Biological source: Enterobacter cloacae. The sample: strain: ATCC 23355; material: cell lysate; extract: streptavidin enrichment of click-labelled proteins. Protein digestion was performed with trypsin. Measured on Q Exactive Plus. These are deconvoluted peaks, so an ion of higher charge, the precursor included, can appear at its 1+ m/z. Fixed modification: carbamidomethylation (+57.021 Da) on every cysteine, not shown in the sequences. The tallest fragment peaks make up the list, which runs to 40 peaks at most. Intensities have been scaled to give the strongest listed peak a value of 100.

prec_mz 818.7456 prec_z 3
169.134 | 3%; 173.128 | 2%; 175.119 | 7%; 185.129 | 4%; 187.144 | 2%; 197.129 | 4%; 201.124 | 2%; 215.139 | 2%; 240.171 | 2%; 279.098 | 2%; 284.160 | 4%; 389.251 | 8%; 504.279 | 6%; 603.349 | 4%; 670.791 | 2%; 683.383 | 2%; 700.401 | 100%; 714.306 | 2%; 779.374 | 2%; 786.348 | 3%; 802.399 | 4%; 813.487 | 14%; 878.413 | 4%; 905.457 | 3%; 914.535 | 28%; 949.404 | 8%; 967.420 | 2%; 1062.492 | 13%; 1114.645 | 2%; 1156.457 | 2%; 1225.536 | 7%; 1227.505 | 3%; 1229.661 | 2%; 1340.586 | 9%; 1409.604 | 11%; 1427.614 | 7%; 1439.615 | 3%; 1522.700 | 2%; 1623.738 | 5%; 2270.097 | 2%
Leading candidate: LASFDDHYLYDSLTIPVDTIR 50%; or LASFDDHYLYDSLTLPVDTIR 50%
Leucine and isoleucine cannot be told apart here.
Precursor neutral mass: 2453.215 Da
Fragment matches (best match): 169.134 int. PV-CO | 173.128 int. SL-CO | 175.119 y1 | 185.129 b2 | 187.144 int. LT-CO | 197.129 int. PV | 201.124 int. SL | 215.139 int. LT | 279.098 int. YD | 389.251 y3 | 504.279 y4 | 603.349 y5 | 670.791 b11++ | 683.383 y6-NH3 | 700.401 y6 | 714.306 b12++ | 786.348 b7 | 813.487 y7 | 914.535 y8 | 949.404 b8 | 1062.492 b9 | 1114.645 y10 | 1225.536 b10 | 1229.661 y11 | 1340.586 b11 | 1409.604 b12-H2O | 1427.614 b12 | 1522.700 b13-H2O | 1623.738 b14-H2O | 2270.097 y19